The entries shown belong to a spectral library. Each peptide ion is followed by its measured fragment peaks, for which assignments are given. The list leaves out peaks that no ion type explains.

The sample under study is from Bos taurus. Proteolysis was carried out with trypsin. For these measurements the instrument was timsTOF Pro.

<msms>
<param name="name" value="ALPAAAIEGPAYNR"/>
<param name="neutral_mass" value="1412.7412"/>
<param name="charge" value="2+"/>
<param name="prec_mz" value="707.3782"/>
<peak_mz>311.175 396.264 424.254 467.299 495.291 531.277 606.803 608.378 615.319 620.320 677.337 737.411 806.382 919.466 990.508 1043.527 1061.540</peak_mz>
<relInt>0.09 0.06 0.13 0.03 0.04 0.02 0.02 0.05 1.00 0.04 0.31 0.07 0.40 0.08 0.09 0.02 0.06</relInt>
<label>"internal PAAA" "a(5)" "b(5)" "a(6)" "b(6)" "y(10)²⁺" "y(12)-NH3²⁺" "b(7)" "y(12)²⁺" "y(5)" "y(6)" "b(8)" "y(7)" "y(8)" "y(9)" "y(10)-H2O" "y(10)"</label>
</msms>
Reliability: firm

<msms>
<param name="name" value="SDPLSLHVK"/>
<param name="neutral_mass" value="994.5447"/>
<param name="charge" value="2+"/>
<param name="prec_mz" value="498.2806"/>
<peak_mz>300.121 383.242 397.252 413.201 437.250 451.268 454.762 496.325 548.318 565.341 583.357 647.388 696.443 793.493</peak_mz>
<relInt>0.02 0.04 1.00 0.02 0.02 0.02 0.10 0.02 0.05 0.02 0.44 0.06 0.25 0.60</relInt>
<label>"b(3)" "y(3)" "y(7)²⁺" "b(4)" "internal SLHV" "internal LSLH" "y(8)²⁺" "y(4)" "internal PLSLH" "y(5)-H2O" "y(5)" "internal PLSLHV" "y(6)" "y(7)"</label>
</msms>
Reliability: firm

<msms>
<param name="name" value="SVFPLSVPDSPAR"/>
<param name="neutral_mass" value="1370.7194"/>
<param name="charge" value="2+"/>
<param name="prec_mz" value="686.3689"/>
<peak_mz>298.179 334.174 397.248 430.248 431.227 445.245 519.784 584.316 593.317 631.350 642.321 642.839 677.847 712.399 730.409 741.390 828.421 1038.556</peak_mz>
<relInt>0.07 0.05 0.06 0.05 0.05 0.04 1.00 0.03 0.77 0.07 0.83 0.03 0.04 0.06 0.09 0.14 0.33 0.44</relInt>
<label>"internal PLS" "b(3)" "internal PLSV" "y(4)" "b(4)" "internal FPLS" "y(10)²⁺" "y(11)-H2O²⁺" "y(11)²⁺" "b(6)" "y(6)" "y(12)²⁺" "precursor-NH3²⁺" "b(7)-H2O" "b(7)" "y(7)" "y(8)" "y(10)"</label>
</msms>
Reliability: firm